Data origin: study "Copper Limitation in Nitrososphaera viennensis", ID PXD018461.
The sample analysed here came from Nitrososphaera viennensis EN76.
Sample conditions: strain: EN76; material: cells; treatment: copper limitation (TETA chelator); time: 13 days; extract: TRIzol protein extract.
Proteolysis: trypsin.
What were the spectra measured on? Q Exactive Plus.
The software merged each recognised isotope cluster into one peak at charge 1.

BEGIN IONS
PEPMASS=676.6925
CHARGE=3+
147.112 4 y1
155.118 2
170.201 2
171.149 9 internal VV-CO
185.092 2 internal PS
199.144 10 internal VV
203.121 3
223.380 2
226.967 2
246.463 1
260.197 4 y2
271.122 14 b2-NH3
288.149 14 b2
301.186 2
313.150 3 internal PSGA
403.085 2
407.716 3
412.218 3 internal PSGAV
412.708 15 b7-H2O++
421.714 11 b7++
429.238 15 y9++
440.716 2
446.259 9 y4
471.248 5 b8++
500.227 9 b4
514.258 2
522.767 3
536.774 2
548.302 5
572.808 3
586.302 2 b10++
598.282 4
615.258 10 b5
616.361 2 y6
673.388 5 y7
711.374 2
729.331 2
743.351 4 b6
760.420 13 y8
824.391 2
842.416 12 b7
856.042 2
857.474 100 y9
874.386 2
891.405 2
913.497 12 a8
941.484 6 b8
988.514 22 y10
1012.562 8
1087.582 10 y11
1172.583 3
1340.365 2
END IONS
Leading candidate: MRPN(+0.98)DKVVVMPSGAVGEIK (confident, 98%)
Modifications: deamidation on N4
Chemical formula: C87H150N24O27S2
Calculated mass: 2027.0544 Da
Mass error: +0.6 ppm
Matched intensity: 84%
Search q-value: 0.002
Measured neutral mass: 2027.056 Da
Residues the ladder does not order: M1-R2, P3-N4, A14-V15, G16-E17